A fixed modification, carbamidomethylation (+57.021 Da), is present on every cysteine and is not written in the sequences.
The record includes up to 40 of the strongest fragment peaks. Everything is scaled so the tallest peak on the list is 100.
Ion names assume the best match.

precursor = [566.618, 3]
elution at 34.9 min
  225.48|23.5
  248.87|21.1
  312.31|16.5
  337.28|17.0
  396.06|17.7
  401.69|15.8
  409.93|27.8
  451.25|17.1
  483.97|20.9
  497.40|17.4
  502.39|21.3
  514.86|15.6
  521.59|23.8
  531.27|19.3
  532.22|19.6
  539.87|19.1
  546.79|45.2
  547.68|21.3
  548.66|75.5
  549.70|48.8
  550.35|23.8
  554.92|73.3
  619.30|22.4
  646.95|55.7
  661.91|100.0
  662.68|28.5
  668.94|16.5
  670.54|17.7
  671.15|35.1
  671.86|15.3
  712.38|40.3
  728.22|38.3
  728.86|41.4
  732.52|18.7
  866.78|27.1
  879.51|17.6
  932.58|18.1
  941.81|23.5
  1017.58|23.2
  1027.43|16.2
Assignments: 532.22 -> y4 | 619.30 -> y5 +S | 732.52 -> y6 +L | 879.51 -> y7 +F | 728.86 -> y11²⁺ | 483.97 -> b7²⁺ | 712.38 -> b11²⁺ | 531.27 -> b8-H2O²⁺
Rank 1: NQERYQFLSWAQK
Est. probability: 0.99
Modifications: none
Calculated monoisotopic mass: 1696.8322 Da
Bonds covered: 6 of 12
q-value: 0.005
Source protein: Aconitate hydratase (C8U37_101223, A0A2T5IRD3)
Protein positions: 153-165
Protein's organism: Trichococcus patagoniensis
Observed mass: 1696.832 Da

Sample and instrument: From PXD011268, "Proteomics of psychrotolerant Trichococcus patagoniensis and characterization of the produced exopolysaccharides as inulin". The biological source of the sample is Trichococcus patagoniensis. Recorded for this sample: strain: DSM 18806T; material: cells; treatment: growth at 30 °C; extract: French press lysate, in-gel tryptic digest; fraction: gel slice a. Protease used: trypsin. Peptides were fragmented with CID and the spectra were recorded on LTQ Orbitrap. Expect fragment mass errors of up to 0.5 m/z.